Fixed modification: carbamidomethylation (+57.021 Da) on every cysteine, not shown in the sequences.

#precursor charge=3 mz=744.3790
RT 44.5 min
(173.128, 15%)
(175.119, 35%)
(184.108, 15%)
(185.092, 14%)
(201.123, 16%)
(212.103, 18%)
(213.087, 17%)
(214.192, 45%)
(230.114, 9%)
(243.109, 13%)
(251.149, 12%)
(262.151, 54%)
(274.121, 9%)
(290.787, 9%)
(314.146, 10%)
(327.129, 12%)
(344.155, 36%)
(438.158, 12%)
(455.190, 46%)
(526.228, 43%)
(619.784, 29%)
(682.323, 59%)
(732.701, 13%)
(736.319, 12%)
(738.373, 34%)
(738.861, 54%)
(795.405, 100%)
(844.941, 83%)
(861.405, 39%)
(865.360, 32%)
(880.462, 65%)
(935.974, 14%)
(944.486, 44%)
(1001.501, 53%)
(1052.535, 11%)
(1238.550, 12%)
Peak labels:
m/z 173.128: int. IS-CO
m/z 175.119: y1
m/z 201.123: int. IS
m/z 212.103: b2-H2O
m/z 213.087: b2-NH3
m/z 230.114: b2
m/z 243.109: int. NQ
m/z 262.151: y2
m/z 314.146: int. NQA
m/z 327.129: b3-NH3
m/z 344.155: b3
m/z 455.190: b4-NH3
m/z 526.228: b5-NH3
m/z 682.323: y12²⁺
m/z 738.373: parent-H2O³⁺
m/z 738.861: y13²⁺
m/z 795.405: y14²⁺
m/z 844.941: y15²⁺
m/z 861.405: y8
m/z 880.462: y16²⁺
m/z 935.974: y17-NH3²⁺
m/z 944.486: y17²⁺
m/z 1001.501: y18²⁺
Call: QTNQAVLISMQRPGSQTESR (very high, 99%)
Modified residues: none | Elemental formula: C90H155N31O33S | Error: +1.2 ppm | Explained intensity: 80% | Bonds covered: 10 of 19 | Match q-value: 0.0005 | Organism: Dreissena polymorpha | Order not shown by the fragments: Q1-T2, S9-R12, P13-E18

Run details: Organism(s): Dreissena polymorpha. The sample was digested using trypsin. Data acquired on Q Exactive HF.